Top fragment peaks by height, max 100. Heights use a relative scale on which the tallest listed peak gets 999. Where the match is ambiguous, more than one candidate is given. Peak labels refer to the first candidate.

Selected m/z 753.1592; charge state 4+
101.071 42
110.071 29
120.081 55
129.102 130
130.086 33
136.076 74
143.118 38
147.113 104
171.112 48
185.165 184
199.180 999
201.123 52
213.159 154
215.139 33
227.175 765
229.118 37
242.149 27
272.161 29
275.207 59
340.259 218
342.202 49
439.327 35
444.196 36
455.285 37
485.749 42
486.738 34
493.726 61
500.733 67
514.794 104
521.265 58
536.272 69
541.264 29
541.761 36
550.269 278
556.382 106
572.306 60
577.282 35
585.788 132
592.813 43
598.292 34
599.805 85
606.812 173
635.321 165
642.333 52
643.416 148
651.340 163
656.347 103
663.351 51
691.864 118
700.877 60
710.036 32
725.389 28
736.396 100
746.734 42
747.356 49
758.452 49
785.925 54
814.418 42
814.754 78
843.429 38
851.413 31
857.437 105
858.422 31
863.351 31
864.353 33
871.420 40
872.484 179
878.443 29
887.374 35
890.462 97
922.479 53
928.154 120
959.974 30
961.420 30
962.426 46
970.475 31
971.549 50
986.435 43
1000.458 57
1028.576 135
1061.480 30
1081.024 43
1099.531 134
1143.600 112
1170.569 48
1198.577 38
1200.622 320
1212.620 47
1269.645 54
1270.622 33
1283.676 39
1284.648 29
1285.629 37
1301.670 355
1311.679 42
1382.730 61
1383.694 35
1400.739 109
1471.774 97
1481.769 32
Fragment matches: 147.113 [y1], 275.207 [y2], 556.382 [y5], 643.416 [y6], 215.139 [y6+++], 872.484 [y8], 971.549 [y9], 1028.576 [y10], 514.794 [y10++], 1143.600 [y11], 572.306 [y11++], 1200.622 [y12], 1301.670 [y13], 651.340 [y13++], 1400.739 [y14], 700.877 [y14++], 1471.774 [y15], 736.396 [y15++], 785.925 [y16++], 814.418 [y24+++], 857.437 [y25+++], 890.462 [y26+++], 928.154 [y27+++], 227.175 [b2], 340.259 [b3], 439.327 [b4], 663.351 [b12++], 129.102 [y1-H2O], 130.086 [y1-NH3], 1284.648 [y13-NH3], 642.333 [y13-H2O++], 1382.730 [y14-H2O], 1383.694 [y14-NH3], 691.864 [y14-H2O++], 1212.620 [y24-NH3++], 199.180 [a2], 143.118 [int(VA-CO)], 171.112 [int(VA)], 185.165 [int(IV-CO)], 201.123 [int(VT)], 213.159 [int(IV)], 229.118 [int(VE)], 242.149 [int(GAI)], 272.161 [int(AVT)], 342.202 [int(IVE)], 455.285 [int(IIVE)], 101.071 [immonium Q], 814.754 [y24+++ 13C]
Peptide matches:
1. LIIVEGC(+57.02)QRQGAIVAVTGDGVNDSPALKK with an M+1 precursor	90%
Monoisotopic mass: 3007.6125 Da; Matched intensity: 67%; Observed mass: 3008.608 Da (M+1 peak); Stretches of unproven order: G6-A12, N22-D23, P25-L27

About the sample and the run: The sample comes from Homo sapiens. Conditions of this sample: material: brain; extract: sarkosyl-insoluble fraction; method: label-free LC-MS/MS, Q Exactive Plus. Protease: trypsin. Peptides were fragmented with HCD.